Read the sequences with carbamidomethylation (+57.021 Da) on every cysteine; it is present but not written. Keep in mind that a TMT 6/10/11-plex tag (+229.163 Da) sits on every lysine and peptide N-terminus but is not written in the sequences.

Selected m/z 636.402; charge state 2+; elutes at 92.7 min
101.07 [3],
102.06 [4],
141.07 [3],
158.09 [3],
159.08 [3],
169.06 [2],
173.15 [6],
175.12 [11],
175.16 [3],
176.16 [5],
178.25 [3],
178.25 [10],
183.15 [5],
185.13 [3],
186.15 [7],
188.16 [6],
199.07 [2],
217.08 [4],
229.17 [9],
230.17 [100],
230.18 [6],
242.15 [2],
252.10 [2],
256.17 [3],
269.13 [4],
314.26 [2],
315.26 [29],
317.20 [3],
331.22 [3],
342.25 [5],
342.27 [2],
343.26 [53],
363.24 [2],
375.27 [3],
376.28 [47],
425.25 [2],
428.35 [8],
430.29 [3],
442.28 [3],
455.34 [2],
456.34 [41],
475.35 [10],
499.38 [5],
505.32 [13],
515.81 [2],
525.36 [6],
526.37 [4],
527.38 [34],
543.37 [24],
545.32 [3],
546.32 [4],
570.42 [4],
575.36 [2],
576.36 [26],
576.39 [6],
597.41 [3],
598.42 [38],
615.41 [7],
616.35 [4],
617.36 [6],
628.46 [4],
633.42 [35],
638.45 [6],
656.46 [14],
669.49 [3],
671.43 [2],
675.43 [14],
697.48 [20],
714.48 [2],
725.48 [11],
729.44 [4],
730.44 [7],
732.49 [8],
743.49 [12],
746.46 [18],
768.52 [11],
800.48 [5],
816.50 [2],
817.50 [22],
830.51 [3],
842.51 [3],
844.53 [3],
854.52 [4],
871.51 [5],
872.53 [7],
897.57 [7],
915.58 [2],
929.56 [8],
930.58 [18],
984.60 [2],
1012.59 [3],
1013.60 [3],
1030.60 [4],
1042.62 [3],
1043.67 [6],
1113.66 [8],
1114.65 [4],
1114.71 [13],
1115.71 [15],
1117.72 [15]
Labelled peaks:
- 175.12: y1 +R
- 842.51: y7
- 331.22: b1 +T
- 430.29: b2 +V
- 543.37: b3 +L
- 671.43: b4 +Q
- 800.48: b5 +E
- 871.51: b6 +A
- 984.60: b7 +L
- 158.09: y1-NH3
- 525.36: b3-H2O
- 101.07: Q immonium
- 102.06: E immonium
- 230.17: cleaved tag
Ranking:
1. TVLQEALLR (90%)
Modifications: only the fixed ones
Formula: C54[13C]4H103N14[15N]O16
Theoretical neutral mass: 1270.7812 Da
Bond coverage: 8 of 8
Source protein: Phosphonate ABC transporter, periplasmic phosphonate-binding protein (Dhaf_1192, B8G135)
Precursor neutral mass: 1270.789 Da
Looks chimeric with: SIDAIVPIGR [z=2] - y4 442.28, b3 545.32, b4 616.35, b5 729.44

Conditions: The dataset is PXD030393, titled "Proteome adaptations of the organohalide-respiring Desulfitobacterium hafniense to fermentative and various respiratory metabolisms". The sample analysed here came from Desulfitobacterium hafniense DCB-2. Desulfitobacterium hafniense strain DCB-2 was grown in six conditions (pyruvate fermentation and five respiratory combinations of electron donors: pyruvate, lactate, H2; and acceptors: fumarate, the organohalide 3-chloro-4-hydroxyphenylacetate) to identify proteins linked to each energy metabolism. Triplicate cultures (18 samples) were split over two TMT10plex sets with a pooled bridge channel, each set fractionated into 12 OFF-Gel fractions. Recorded for this sample: strain: DCB-2; material: cells; extract: OFF-Gel peptide fraction; fraction: 07. The sample was digested using trypsin. Tandem mass spectra were obtained on Orbitrap Fusion Lumos by means of HCD fragmentation.